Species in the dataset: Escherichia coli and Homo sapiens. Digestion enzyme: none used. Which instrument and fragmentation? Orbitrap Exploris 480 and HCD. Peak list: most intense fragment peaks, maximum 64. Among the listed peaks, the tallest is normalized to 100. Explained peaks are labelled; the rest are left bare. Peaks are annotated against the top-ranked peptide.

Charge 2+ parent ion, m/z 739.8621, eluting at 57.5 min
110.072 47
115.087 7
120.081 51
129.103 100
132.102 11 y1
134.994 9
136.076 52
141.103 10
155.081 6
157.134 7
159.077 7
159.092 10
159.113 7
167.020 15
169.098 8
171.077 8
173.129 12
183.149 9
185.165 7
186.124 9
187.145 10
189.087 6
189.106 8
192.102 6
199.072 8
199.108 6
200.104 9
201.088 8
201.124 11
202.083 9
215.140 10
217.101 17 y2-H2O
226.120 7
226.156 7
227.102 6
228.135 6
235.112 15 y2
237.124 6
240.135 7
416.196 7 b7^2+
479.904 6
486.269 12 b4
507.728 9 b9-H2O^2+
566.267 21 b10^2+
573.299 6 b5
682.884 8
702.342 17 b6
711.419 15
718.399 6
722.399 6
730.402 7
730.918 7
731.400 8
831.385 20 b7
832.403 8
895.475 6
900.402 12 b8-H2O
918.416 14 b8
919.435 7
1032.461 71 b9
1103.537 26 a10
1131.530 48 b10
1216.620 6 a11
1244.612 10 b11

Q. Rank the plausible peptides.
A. RETVSEESNVLCL
Assignment confidence: 99%
Alternative assignments: none found